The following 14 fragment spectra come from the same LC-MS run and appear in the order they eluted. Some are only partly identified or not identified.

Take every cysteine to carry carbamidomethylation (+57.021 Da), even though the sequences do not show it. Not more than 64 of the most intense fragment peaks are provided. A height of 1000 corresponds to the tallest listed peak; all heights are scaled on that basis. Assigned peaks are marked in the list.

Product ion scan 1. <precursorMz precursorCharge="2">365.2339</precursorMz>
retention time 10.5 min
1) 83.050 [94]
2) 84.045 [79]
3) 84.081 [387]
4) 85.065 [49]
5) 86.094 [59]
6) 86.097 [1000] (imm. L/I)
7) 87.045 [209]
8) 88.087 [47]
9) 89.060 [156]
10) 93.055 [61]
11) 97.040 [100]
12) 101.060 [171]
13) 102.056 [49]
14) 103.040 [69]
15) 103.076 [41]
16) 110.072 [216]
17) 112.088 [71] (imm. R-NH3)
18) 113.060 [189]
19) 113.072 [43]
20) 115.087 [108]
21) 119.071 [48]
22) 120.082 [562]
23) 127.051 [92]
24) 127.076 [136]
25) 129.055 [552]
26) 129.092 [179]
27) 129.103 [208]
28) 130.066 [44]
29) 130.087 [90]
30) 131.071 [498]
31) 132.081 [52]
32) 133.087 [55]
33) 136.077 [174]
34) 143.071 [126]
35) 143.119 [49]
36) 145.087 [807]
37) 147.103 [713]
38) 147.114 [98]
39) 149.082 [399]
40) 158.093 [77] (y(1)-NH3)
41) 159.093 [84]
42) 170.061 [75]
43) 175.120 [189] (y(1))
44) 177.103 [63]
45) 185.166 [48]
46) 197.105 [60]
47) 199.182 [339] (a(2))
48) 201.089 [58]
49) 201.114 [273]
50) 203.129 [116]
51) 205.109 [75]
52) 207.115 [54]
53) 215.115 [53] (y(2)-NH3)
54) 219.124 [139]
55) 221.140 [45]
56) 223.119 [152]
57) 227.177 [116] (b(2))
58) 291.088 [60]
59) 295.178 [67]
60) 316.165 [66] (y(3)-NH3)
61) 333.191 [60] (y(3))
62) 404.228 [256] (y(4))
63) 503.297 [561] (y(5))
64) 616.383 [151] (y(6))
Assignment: ILVATGR [fairly confident, 90%]
Modifications: none
Formula: C32H60N10O9
Intensity explained: 26%
Backbone bonds with an ion: 5 of 6
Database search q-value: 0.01
Neutral mass: 728.453 Da
Order not fixed by the main ion series: T5-G6

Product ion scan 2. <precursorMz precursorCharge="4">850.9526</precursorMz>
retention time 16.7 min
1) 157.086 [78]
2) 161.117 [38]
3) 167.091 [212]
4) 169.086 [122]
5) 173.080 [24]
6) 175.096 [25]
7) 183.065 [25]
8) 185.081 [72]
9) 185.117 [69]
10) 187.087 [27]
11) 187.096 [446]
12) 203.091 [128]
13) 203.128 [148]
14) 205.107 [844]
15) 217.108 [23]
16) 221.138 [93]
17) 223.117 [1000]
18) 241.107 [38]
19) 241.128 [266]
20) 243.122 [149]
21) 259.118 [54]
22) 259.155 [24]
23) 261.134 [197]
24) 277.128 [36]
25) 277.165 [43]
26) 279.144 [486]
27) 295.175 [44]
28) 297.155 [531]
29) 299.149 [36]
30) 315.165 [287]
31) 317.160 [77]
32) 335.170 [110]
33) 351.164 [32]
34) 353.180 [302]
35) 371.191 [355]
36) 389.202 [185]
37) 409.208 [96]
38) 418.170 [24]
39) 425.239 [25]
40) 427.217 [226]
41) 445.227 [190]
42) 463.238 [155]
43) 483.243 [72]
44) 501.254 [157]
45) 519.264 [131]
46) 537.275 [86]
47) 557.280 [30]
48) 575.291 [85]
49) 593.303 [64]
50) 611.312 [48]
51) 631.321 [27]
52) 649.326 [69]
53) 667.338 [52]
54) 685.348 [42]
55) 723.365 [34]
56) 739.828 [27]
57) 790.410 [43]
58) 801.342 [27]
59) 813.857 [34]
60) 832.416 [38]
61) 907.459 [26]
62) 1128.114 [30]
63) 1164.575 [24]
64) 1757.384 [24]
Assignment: unknown
Neutral mass: 3399.781 Da

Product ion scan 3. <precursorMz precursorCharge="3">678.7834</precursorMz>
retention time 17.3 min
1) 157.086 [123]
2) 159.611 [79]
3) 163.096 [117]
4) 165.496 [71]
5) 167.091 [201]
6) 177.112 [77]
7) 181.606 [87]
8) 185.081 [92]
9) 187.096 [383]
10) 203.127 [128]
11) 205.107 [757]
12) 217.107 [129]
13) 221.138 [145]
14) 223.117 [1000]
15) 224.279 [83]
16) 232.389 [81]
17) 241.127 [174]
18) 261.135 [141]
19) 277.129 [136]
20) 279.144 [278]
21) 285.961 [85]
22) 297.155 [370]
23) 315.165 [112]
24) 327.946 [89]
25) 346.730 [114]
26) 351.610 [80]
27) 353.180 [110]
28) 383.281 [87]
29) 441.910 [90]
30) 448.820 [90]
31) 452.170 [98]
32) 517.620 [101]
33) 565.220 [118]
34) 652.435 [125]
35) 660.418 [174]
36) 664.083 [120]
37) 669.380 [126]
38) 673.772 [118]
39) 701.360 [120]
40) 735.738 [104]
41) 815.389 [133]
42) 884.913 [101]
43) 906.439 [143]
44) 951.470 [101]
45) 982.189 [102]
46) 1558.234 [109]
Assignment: none found
Neutral mass: 2033.328 Da

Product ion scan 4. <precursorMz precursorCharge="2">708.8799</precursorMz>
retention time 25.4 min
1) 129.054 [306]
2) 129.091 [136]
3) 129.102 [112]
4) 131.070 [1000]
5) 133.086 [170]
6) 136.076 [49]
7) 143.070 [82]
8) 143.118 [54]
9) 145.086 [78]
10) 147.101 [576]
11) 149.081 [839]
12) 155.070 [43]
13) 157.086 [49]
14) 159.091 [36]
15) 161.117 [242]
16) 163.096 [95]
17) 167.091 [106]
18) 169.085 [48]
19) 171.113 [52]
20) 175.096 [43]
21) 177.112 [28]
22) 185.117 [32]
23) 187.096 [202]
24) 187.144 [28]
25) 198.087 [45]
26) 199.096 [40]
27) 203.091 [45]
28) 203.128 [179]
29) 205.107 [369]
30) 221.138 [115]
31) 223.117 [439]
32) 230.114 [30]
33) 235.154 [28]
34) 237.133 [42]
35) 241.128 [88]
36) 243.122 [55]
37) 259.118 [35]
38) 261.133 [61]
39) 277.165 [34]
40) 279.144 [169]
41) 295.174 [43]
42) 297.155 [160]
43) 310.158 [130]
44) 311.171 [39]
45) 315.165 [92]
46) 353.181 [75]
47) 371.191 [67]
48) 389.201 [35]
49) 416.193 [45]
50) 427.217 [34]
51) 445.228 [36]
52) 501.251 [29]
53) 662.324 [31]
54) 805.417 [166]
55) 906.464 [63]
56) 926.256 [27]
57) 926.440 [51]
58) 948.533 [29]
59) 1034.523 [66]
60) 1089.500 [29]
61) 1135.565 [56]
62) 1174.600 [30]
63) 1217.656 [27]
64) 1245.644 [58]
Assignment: no reliable match
Neutral mass: 1415.745 Da

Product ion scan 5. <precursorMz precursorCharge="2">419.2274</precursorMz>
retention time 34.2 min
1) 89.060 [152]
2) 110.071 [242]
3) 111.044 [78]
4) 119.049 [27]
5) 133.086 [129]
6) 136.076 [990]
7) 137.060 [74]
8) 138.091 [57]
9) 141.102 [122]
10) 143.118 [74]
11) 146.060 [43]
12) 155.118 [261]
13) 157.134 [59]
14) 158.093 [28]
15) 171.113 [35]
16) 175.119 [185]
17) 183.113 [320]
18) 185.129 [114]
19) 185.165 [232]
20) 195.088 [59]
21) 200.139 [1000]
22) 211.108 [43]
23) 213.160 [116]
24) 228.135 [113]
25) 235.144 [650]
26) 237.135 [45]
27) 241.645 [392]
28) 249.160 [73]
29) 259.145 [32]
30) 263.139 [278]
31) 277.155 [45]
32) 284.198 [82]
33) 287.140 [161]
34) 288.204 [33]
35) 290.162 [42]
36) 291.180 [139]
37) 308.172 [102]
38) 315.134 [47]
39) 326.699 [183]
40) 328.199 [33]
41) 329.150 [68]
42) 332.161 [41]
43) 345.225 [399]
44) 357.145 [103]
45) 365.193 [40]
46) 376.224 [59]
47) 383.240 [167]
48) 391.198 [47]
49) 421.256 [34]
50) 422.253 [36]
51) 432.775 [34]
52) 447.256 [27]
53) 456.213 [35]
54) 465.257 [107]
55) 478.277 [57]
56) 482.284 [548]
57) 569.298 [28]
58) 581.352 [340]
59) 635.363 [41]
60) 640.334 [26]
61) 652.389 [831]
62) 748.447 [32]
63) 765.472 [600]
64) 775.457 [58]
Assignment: unknown
Neutral mass: 836.440 Da
Part of the spectrum fits: NLYVIAVHGIR/3 at m/z 418.91, with y(1) 175.119, b(2) 228.135, y(2) 288.204, y(3) 345.225, b(3) 391.198, y(4) 482.284, y(5) 581.352, y(6) 652.389, y(7) 765.472

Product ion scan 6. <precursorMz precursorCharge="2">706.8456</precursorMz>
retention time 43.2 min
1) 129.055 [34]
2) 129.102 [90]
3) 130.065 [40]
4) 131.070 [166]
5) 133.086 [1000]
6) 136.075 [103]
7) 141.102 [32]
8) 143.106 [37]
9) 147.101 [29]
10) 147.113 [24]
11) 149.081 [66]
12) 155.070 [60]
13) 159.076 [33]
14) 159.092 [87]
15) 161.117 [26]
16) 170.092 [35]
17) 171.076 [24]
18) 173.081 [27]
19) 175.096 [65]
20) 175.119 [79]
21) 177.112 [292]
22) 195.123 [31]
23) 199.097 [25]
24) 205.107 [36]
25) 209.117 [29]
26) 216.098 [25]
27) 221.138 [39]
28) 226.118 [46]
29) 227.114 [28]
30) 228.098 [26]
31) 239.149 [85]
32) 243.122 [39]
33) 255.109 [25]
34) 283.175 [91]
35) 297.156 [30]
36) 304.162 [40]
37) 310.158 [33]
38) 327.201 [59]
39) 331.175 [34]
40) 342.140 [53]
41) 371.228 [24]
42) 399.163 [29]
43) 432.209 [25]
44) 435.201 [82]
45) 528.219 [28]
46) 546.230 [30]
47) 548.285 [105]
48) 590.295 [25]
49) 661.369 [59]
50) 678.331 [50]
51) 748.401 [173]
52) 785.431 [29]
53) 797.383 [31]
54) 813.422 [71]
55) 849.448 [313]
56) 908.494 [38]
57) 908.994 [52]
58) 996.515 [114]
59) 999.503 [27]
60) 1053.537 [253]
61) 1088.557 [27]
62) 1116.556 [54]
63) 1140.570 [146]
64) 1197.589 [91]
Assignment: unidentified
Neutral mass: 1411.677 Da

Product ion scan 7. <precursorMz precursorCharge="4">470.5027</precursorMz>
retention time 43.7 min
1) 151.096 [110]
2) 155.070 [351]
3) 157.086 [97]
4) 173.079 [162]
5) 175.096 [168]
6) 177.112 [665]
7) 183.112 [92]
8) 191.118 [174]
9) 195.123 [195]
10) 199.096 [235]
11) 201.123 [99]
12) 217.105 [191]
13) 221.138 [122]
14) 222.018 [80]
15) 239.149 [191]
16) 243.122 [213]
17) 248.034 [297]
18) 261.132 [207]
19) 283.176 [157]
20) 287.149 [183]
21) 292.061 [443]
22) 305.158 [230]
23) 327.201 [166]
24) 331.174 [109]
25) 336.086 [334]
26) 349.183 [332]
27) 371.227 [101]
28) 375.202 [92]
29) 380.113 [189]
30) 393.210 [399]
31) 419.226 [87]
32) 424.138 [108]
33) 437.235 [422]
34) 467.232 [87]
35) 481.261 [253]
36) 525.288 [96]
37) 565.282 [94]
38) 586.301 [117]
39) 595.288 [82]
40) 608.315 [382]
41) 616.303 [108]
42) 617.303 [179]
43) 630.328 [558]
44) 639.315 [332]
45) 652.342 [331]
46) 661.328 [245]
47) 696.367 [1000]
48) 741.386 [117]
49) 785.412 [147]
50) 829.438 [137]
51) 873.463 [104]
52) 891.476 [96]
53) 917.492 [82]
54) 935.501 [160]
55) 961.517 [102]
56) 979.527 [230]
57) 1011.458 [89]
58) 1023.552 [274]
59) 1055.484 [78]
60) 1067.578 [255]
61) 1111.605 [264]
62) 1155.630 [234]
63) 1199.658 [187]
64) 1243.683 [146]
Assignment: no reliable match
Neutral mass: 1877.982 Da

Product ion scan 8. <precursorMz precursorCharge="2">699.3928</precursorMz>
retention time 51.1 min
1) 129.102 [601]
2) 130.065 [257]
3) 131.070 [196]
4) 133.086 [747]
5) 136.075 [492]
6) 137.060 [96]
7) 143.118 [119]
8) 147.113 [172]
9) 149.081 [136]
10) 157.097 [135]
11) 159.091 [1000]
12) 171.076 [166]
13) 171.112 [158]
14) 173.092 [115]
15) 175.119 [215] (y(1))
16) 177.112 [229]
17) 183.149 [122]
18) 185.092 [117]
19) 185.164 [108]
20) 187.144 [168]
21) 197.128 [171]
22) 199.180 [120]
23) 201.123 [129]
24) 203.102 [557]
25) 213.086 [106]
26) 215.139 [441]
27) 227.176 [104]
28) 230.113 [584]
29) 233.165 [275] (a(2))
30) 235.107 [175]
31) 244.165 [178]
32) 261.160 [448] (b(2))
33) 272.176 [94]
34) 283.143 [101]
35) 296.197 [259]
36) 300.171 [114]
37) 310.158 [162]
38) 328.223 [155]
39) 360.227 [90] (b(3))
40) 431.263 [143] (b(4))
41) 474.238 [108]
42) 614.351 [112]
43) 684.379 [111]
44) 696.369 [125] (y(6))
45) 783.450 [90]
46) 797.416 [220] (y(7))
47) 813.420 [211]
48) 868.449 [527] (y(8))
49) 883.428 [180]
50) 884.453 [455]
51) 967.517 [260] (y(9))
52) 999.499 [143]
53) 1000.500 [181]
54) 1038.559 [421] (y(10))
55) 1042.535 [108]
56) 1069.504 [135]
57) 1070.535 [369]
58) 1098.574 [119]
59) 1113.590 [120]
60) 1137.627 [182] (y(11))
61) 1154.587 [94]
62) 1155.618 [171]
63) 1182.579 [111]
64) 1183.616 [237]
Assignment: FLVAVATSSSFLR [confident, 99%]
Modifications: none
Formula: C65H104N16O18
Intensity explained: 20%
Backbone bonds with an ion: 7 of 12
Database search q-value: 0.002
Neutral mass: 1396.771 Da
Order not fixed by the main ion series: F1-L2, S8-L12

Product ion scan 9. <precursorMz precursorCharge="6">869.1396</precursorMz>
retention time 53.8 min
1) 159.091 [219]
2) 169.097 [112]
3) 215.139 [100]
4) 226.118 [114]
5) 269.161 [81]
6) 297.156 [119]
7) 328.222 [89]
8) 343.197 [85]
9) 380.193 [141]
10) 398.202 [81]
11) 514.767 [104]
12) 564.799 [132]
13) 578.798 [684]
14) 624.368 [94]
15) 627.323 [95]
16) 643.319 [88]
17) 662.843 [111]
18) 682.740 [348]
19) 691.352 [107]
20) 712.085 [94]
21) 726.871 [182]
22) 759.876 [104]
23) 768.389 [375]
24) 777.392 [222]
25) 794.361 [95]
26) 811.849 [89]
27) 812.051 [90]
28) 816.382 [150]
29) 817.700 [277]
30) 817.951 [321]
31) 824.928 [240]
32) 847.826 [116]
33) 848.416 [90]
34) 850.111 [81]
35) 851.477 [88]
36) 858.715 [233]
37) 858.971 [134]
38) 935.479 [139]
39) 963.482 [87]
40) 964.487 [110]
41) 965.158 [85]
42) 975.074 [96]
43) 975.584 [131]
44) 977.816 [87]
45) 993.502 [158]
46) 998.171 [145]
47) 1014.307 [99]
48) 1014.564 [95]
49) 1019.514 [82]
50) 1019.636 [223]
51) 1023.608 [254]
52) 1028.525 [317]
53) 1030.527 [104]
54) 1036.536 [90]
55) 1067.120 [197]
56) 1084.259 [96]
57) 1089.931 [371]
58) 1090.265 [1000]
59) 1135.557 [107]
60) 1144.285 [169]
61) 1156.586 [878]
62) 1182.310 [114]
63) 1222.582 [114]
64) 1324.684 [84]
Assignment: unknown
Neutral mass: 5208.794 Da

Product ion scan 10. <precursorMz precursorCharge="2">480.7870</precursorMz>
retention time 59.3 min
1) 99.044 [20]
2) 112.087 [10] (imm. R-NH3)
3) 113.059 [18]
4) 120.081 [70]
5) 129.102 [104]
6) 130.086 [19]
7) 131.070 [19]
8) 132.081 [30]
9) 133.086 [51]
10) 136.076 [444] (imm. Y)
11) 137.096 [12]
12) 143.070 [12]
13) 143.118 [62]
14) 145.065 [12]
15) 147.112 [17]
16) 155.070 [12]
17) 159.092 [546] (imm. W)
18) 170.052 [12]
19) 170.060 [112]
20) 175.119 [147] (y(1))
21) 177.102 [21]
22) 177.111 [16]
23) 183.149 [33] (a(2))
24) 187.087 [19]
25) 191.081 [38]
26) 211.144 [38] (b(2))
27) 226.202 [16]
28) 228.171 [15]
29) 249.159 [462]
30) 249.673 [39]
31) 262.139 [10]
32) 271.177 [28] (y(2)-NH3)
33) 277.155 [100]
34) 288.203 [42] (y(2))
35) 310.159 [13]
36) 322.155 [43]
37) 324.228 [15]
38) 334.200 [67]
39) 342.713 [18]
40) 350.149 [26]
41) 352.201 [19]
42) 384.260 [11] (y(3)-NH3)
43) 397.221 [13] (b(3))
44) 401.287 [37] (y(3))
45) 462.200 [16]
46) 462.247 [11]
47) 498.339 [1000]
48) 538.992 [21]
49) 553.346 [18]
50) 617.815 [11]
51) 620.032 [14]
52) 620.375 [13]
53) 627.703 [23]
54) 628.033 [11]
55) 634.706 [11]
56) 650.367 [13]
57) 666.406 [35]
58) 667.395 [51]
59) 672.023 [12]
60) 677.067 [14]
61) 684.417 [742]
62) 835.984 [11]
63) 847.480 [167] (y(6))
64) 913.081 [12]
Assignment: IPWYLIR [leaning, 70%]
Neutral mass: 959.559 Da

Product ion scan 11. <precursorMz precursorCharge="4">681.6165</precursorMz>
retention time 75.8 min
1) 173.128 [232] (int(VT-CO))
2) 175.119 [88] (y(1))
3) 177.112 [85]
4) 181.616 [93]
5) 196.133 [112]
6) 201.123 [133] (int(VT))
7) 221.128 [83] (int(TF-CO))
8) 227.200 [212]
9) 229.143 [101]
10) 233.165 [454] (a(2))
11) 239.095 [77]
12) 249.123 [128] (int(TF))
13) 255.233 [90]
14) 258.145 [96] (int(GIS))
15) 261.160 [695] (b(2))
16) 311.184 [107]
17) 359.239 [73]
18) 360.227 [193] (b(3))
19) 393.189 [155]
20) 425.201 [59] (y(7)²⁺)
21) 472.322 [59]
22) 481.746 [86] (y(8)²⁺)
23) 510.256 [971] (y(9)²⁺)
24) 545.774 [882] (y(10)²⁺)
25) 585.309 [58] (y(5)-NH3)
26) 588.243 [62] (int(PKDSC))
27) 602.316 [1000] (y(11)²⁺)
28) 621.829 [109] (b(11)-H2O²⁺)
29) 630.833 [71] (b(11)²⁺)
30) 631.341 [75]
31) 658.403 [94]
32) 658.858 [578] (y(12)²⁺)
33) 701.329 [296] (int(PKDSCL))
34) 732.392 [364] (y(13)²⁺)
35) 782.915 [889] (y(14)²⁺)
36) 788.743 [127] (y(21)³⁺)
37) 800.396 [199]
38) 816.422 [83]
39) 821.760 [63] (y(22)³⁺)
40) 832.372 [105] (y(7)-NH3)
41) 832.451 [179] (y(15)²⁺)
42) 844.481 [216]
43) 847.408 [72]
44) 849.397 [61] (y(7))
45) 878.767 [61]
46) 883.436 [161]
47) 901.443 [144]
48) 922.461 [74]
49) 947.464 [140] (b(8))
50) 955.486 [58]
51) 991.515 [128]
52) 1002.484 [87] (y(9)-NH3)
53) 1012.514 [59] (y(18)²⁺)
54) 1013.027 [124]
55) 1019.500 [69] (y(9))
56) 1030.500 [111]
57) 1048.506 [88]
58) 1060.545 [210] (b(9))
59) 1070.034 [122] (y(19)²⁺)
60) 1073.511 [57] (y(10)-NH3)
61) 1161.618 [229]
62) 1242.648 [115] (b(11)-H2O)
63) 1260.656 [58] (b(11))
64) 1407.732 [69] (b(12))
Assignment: IFVPKDSCLVTFLLAGISCPRSSR [fairly confident, 90%]
Modifications: only the fixed ones
Formula: C121H199N33O34S2
Intensity explained: 75%
Backbone bonds with an ion: 15 of 23
Neutral mass: 2722.437 Da
Order not fixed by the main ion series: I1-F2, P4-K5, S7-C8, S18-S23

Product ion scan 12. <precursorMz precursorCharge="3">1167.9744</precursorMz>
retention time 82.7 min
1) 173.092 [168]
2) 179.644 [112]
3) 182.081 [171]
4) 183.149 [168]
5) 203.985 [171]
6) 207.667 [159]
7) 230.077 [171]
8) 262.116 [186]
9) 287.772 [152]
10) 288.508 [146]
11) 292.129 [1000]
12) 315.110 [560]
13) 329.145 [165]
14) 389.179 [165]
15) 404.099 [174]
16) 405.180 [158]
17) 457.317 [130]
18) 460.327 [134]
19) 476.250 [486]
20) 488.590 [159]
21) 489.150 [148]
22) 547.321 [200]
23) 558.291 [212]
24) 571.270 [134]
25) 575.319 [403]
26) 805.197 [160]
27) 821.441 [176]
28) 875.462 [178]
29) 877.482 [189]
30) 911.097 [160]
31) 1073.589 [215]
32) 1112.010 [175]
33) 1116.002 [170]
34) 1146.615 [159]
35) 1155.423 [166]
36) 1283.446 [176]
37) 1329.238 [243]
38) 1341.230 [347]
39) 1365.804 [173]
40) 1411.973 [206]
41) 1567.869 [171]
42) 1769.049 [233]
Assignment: no reliable match
Neutral mass: 3500.901 Da

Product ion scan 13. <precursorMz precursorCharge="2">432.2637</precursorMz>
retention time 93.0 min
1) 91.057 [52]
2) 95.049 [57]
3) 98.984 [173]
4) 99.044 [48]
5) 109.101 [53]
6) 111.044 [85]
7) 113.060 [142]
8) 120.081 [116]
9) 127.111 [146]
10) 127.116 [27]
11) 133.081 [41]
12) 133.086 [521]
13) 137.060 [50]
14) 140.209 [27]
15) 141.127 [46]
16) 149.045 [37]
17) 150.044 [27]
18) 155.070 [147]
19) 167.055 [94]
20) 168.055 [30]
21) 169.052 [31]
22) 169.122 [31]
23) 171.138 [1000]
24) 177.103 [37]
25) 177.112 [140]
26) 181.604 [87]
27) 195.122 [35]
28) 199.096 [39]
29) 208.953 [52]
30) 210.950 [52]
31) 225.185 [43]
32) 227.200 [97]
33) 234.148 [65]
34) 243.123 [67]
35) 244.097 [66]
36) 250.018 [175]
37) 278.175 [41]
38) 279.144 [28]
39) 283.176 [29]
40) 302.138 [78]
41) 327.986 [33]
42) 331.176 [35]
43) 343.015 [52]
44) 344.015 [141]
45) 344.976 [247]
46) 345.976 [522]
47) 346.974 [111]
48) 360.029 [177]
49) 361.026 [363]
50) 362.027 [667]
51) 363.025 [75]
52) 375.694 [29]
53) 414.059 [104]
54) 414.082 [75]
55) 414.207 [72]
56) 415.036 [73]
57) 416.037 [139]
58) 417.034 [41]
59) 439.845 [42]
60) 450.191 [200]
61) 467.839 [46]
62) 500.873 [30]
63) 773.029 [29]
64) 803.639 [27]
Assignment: no confident match
Neutral mass: 862.513 Da

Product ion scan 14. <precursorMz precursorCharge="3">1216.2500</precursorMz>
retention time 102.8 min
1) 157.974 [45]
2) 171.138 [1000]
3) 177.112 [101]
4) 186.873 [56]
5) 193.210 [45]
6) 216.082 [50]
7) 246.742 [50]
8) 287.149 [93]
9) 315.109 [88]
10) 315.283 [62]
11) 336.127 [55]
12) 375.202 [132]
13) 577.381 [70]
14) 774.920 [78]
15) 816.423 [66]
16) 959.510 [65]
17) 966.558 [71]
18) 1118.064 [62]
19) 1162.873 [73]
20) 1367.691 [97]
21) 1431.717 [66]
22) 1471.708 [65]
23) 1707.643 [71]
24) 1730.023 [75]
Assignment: unidentified
Neutral mass: 3645.728 Da

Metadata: The material is from Drosophila melanogaster. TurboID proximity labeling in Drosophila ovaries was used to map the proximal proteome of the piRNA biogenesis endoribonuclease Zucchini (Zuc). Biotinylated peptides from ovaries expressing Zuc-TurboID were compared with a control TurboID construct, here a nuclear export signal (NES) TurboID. The sample: material: ovary; extract: streptavidin-enriched biotinylated peptides. The proteins were cleaved with trypsin. Run on Orbitrap Eclipse, fragmented with HCD.